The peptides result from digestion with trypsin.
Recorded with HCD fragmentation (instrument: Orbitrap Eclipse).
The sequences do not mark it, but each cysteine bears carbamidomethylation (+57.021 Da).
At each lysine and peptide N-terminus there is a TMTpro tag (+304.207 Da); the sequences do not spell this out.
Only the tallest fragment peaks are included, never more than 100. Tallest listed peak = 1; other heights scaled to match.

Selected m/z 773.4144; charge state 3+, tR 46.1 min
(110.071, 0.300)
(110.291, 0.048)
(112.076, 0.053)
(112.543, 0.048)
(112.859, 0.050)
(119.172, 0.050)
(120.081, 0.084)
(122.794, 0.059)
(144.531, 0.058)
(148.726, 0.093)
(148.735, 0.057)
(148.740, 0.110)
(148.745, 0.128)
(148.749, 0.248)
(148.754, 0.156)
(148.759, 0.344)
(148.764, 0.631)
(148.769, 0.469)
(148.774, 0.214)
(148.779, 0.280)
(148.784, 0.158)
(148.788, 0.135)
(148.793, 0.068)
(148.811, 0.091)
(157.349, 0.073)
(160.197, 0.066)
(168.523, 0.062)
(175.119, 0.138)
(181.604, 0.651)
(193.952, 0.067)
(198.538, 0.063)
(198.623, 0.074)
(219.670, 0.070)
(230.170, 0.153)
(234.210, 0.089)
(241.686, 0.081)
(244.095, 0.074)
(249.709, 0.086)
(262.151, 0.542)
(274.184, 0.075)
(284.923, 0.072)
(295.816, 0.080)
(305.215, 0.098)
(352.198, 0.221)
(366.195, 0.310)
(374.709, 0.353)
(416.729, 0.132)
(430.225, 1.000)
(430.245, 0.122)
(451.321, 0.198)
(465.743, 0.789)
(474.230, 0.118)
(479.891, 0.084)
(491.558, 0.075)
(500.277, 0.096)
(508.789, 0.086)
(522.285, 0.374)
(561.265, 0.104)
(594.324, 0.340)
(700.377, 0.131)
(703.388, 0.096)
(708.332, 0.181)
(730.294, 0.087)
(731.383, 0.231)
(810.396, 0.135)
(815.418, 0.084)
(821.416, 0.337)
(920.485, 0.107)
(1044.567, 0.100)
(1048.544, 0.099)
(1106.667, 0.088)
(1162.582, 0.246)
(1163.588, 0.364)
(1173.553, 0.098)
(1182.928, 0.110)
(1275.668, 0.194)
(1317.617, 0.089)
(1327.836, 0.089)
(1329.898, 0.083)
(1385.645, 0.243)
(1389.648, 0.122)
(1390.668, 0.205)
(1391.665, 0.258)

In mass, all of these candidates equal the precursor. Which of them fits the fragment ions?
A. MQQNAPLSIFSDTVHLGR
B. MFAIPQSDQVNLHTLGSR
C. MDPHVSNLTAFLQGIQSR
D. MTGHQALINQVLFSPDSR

Best fit: D
How many b and y ions does each candidate match? 1 for A, 2 for B, 2 for C and 16 for D.

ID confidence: high
Explained peaks: 110.07 (imm H) | 120.08 (imm F) | 175.12 (y1) | 262.15 (y2) | 305.22 (intact tag) | 366.20 (b4++) | 430.23 (b5++) | 465.74 (b6++) | 474.23 (y4) | 522.29 (b7++) | 561.27 (y5) | 594.32 (b3) | 703.39 (a4) | 708.33 (y6) | 731.38 (b4) | 821.42 (y7) | 920.49 (y8) | 1048.54 (y9) | 1162.58 (y10) | 1275.67 (y11)